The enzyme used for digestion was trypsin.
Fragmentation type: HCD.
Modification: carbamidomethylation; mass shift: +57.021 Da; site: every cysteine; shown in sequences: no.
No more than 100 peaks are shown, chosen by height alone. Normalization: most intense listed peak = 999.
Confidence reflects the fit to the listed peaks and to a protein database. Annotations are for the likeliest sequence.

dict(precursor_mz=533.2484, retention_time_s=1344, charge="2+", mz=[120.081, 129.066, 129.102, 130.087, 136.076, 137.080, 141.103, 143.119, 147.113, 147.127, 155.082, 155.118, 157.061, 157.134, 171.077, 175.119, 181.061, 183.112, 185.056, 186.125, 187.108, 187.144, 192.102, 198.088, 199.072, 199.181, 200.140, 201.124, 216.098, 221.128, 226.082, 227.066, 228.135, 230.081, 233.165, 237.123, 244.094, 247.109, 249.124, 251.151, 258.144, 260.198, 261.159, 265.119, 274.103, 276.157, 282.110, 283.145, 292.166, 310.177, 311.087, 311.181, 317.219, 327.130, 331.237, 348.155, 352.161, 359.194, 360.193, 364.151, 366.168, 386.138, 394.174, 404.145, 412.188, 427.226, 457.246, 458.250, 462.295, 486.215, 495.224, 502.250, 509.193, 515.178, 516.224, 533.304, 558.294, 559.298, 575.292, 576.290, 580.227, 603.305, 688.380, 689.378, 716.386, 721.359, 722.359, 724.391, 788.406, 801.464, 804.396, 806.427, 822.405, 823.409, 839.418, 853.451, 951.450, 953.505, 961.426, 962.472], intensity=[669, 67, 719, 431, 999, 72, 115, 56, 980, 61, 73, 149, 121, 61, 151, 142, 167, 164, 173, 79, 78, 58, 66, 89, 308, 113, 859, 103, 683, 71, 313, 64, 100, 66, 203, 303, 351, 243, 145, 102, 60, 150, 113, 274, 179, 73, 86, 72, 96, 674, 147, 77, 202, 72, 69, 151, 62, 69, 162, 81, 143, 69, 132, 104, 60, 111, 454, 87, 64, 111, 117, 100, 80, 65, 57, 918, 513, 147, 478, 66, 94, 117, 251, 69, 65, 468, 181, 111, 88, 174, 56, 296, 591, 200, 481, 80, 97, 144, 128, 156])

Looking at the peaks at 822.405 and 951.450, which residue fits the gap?
Difference 129.045, in line with glutamate (E) (residue mass 129.043).

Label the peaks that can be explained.
- 147.113: y1 +K
- 310.177: y2 +Y
- 457.246: y3 +F
- 558.294: y4 +T
- 721.359: y5 +Y
- 822.405: y6 +T
- 951.450: y7 +E
- 244.094: b2 +NE
- 129.102: y1-H2O
- 130.087: y1-NH3
- 292.166: y2-H2O
- 804.396: y6-H2O
- 226.082: b2-H2O
- 227.066: b2-NH3
- 327.130: b3-H2O
- 216.098: a2
- 348.155: int TYT-H2O
- 366.168: int TYT
- 412.188: int YTF
- 120.081: immonium F
- 136.076: immonium Y
- 137.080: immonium Y 13C
- 311.181: y2 13C
- 458.250: y3 13C
- 559.298: y4 13C
- 722.359: y5 13C
- 823.409: y6 13C

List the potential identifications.
NETYTFYK [high, 99%]

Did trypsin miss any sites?
Count: 0.

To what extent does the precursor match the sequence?
Theoretical m/z 533.2480; mass error +0.7 ppm.

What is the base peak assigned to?
The ion immonium Y gives the peak at m/z 136.076; it corresponds to the immonium ion of tyrosine.

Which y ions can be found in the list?
y1, y2, y3, y4, y5, y6 and y7.